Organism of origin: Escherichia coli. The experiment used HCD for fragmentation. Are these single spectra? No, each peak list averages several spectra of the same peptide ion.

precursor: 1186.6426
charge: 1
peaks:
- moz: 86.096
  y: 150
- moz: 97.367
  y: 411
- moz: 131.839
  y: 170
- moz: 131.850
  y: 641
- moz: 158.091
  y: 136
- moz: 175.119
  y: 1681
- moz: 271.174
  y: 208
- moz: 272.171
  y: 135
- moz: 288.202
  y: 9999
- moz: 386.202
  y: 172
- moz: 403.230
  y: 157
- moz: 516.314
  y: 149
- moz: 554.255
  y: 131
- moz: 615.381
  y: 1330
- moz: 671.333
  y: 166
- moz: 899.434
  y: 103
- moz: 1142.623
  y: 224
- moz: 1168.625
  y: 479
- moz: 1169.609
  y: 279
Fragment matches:
- 175.119: y1 +R
- 288.202: y2 +I
- 403.230: y3 +D
- 516.314: y4 +I
- 615.381: y5 +V
- 671.333: b7
- 554.255: b6-H2O
- 1168.625: precursor-H2O
- 1169.609: precursor-NH3
- 86.096: imm(L/I)
Plausible peptides:
* GTLGQDVIDIR	high
Chemical formula: C50H87N15O18; Intensity explained: 87%; Protein's organism: Escherichia coli